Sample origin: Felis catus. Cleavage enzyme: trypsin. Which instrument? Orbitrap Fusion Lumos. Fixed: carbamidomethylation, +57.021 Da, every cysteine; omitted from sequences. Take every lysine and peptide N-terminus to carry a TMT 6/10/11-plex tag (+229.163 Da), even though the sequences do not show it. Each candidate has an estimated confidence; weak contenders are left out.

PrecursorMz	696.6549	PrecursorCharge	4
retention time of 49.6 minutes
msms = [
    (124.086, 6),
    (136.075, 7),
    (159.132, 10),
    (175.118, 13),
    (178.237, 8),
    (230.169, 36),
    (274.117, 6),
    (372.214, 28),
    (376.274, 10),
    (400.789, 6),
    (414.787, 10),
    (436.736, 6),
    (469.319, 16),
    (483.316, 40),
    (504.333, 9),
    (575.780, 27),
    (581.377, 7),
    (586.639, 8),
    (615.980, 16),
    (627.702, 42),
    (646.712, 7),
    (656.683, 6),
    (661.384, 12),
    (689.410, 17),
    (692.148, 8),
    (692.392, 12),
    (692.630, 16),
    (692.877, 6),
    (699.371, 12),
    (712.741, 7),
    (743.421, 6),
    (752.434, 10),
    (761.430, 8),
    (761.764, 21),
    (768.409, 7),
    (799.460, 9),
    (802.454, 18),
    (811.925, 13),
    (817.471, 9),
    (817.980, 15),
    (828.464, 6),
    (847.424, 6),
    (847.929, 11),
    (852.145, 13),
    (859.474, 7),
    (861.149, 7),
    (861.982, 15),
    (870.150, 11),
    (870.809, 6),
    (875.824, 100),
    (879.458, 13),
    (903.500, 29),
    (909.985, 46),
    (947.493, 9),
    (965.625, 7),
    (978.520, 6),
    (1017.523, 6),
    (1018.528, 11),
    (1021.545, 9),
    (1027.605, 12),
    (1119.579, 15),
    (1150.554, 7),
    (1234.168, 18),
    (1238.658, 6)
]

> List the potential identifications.
1) ALGKHPVSCKDTPGFIVNR (confidence 99%)

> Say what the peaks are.
175.118 y1
230.169 intact tag
414.787 b4^2
483.316 b5^2
581.377 b7^2
627.702 b11^3
661.384 b12^3
692.148 precursor-H2O^4
692.392 precursor-NH3^4
712.741 b14^3
761.764 b15^3
768.409 y11^2
799.460 b16^3
802.454 y7
811.925 y12^2
828.464 y18^3
903.500 y8
909.985 y14^2
965.625 b5
978.520 y15^2
1018.528 y9
Looks chimeric with: ERIDEYDYSKPIQGQQK, 4+, precursor 696.88. Ions: y1 376.274, y2 504.333, y4 689.410, b4 743.421, y5 817.471, y7 1027.605, b7 1150.554